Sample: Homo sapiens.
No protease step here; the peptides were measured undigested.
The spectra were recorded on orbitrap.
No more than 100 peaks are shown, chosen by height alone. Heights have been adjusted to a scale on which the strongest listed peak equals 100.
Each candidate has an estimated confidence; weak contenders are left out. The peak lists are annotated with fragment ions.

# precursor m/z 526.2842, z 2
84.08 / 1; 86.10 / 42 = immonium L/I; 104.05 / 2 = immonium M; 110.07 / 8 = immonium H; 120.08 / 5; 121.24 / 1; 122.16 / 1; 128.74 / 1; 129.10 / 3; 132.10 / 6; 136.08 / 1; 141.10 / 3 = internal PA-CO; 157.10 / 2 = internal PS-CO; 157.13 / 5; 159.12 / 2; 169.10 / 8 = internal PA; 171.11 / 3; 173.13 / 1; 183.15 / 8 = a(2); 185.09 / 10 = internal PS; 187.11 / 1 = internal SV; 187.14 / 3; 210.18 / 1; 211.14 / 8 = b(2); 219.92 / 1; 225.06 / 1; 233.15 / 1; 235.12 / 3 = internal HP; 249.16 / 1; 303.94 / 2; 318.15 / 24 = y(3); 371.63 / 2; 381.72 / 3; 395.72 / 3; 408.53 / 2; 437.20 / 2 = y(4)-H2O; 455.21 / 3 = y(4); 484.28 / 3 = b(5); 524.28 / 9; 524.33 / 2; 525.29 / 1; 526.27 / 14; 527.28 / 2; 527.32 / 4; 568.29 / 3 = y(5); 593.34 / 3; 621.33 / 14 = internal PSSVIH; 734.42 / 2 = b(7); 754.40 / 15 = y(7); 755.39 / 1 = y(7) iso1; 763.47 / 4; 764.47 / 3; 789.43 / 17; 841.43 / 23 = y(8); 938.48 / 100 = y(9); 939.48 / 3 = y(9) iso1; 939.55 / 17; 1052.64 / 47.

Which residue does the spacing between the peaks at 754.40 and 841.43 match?
The peaks are 87.03 apart, matching serine (S) with residue mass 87.03.

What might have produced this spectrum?
IPSSVIHPAM
Assignment confidence: almost certain, 99%
Other candidates: none close

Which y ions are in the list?
y3, y4, y5, y7, y8 and y9.

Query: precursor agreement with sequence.
From the calculated m/z, 526.2839, an error of +0.6 ppm follows.

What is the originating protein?
Translation initiation factor eIF2B subunit delta (EIF2B4, Q9UI10), residues 198 to 207.